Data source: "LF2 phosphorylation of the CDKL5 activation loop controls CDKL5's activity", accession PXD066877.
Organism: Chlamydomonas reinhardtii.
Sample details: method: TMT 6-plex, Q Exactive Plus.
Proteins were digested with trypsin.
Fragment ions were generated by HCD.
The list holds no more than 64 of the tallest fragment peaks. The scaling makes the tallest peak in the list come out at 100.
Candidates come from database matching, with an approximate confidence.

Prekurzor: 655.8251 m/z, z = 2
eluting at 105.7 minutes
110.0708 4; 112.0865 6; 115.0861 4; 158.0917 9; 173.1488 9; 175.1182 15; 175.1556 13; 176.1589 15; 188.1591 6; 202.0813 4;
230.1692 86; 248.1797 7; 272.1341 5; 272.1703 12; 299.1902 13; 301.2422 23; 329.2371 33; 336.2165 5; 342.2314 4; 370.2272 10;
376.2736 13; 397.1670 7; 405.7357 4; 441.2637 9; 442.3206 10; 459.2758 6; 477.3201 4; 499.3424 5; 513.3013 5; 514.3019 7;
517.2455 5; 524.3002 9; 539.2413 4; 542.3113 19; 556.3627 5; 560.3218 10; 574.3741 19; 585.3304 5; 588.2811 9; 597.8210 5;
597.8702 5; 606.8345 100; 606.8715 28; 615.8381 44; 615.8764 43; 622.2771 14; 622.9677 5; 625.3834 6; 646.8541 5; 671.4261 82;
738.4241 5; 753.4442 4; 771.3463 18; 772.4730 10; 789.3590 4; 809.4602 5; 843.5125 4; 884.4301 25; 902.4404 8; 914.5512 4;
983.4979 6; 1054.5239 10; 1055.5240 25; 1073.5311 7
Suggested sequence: (tmt)-VLGGS(ph)AGGGGGGR
ID confidence: high
Could also be: none close
Monoisotopic mass: 1309.6343 Da; Explained intensity: 40%; Cleavages seen: 7 of 12; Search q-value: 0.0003; Residues whose order the peaks leave open: none
Peak labels:
| m/z | ion |
|---|---|
| 175.1182 | y1 |
| 517.2455 | y7 |
| 588.2811 | y8 |
| 329.2371 | b1 |
| 442.3206 | b2 |
| 499.3424 | b3 |
| 556.3627 | b4 |
| 158.0917 | y1-NH3 |
| 272.1341 | y3-NH3 |
| 771.3463 | y11-H3PO4 |
| 884.4301 | y12-H3PO4 |
| 625.3834 | b5-H3PO4 |
| 753.4442 | b7-H3PO4 |
| 301.2422 | a1 |
| 606.8345 | precursor-H3PO4^2 |
| 112.0865 | immonium R-NH3 |
| 230.1692 | cleaved tag |